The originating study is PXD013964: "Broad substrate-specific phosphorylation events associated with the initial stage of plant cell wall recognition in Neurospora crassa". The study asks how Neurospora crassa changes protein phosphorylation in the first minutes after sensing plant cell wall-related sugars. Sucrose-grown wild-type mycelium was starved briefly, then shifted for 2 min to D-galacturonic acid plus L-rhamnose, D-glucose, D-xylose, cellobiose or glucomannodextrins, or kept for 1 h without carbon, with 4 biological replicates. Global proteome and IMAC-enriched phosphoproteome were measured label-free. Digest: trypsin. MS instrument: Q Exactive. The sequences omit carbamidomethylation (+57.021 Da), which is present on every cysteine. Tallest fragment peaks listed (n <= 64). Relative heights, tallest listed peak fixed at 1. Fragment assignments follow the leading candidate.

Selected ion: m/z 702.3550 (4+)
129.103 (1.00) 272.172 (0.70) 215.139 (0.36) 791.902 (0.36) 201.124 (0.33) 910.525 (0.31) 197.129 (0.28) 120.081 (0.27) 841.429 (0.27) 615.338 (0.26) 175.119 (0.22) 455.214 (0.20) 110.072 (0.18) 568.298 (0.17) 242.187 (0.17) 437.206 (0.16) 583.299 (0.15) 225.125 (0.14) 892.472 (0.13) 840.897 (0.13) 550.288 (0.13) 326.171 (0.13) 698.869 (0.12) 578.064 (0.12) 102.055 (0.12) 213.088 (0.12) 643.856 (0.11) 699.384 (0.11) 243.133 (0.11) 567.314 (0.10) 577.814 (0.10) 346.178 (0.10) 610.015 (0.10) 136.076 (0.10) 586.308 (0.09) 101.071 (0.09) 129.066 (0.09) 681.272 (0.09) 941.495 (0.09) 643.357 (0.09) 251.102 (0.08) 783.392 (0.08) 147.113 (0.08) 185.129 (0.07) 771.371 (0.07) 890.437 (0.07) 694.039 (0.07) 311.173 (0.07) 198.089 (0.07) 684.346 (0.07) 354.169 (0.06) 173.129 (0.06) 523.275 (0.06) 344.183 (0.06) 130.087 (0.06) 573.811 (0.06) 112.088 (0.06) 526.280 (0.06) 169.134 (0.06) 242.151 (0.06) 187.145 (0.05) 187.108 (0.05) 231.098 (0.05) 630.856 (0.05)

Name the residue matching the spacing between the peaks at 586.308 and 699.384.
Gap 113.076: leucine or isoleucine (L/I), residue mass 113.084.

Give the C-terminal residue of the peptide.
Arginine, written R.

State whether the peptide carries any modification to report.
Affirmative: phosphorylation on S24.

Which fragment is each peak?
y1 (175.119) | y2 (272.172) | y6 (681.272) | y16++ (840.897) | y17++ (890.437) | b2 (243.133) | b5 (586.308) | b6 (699.384) | y5-H3PO4 (526.280) | y6-H3PO4 (583.299) | y7-H3PO4 (684.346) | y8-H3PO4 (771.371) | y14-H3PO4++ (698.869) | y16-H3PO4++ (791.902) | y17-H3PO4++ (841.429) | y19-H3PO4++ (941.495) | b2-H2O (225.125) | b3-H2O (354.169) | b4-H2O (455.214) | b5-H2O (568.298) | a1 (102.055) | a2 (215.139) | a3 (344.183) | internal GA (129.066) | internal PV-CO (169.134) | internal SL-CO (173.129) | internal VS (187.108) | internal PV (197.129) | internal SL (201.124) | internal ET-H2O (213.088) | internal ET (231.098) | internal IQ (242.151) | Q immonium (101.071) | R-NH3 immonium (112.088)

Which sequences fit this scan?
EIETLIQSLVGESRPVSVSTGANS(ph)PR
How sure: high, 98%
Alternative assignments: none